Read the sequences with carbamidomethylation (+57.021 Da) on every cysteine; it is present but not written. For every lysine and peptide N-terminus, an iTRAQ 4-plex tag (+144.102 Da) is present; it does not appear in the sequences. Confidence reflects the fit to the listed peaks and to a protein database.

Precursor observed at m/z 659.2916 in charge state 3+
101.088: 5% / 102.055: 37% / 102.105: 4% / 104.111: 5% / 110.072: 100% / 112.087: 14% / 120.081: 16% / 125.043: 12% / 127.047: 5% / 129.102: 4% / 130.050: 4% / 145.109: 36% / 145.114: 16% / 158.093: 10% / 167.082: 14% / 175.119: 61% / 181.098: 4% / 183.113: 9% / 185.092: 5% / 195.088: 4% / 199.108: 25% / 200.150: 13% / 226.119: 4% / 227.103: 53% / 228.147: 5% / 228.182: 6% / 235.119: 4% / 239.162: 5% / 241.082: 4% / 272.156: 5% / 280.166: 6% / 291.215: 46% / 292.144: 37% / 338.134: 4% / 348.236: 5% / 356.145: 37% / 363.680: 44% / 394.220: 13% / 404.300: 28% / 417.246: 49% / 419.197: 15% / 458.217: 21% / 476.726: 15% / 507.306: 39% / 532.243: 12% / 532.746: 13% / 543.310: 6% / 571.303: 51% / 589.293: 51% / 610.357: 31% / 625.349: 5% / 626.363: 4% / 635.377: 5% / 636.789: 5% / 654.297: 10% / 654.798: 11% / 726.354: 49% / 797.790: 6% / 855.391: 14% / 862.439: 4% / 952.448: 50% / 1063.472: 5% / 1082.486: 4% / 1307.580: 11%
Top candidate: M[Oxidation]PS[Phospho]IPEEPEHGDLER (almost certain)
Formula: C77[13C]3H127N21[15N]O32PS
Calculated monoisotopic mass: 1974.8516 Da
Precursor mass error: +0.7 ppm
Cleavages seen: 8 of 14
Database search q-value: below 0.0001
From protein: Striated muscle-specific serine/threonine-protein kinase (Speg, Q62407)
Residues: 1175-1189
Protein's organism: Mus musculus
Precursor neutral mass: 1974.853 Da
Residues the ladder does not order: P2-I4, P5-E7, G11-D12, L13-E14
Identified fragments: [(102.06, "immonium E"), (110.07, "immonium H"), (112.09, "immonium R-NH3"), (145.11, "cleaved tag"), (158.09, "y1-NH3"), (175.12, "y1"), (195.09, "int(HG)"), (199.11, "int(PE-CO)"), (227.10, "int(PE)"), (292.14, "b1"), (338.13, "int(PEE-H2O)"), (356.15, "int(PEE)"), (363.68, "y6++"), (417.25, "y3"), (419.20, "y7-H2O++"), (458.22, "b3-H3PO4"), (476.73, "y8++"), (532.24, "y9-H2O++"), (532.75, "y9-H2O++ isotope"), (571.30, "b4-H3PO4"), (589.29, "y5"), (654.30, "y11++"), (654.80, "y11++ isotope"), (726.35, "y6"), (855.39, "y7"), (952.45, "y8"), (1063.47, "y9-H2O"), (1307.58, "y11")]

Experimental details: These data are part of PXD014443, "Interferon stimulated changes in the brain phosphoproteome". Material from Mus musculus was analysed. Recorded for this sample: material: primary astrocytes; extract: singly phosphorylated peptides; fraction: 2. The proteins underwent trypsin digestion. The spectra were recorded on Q Exactive.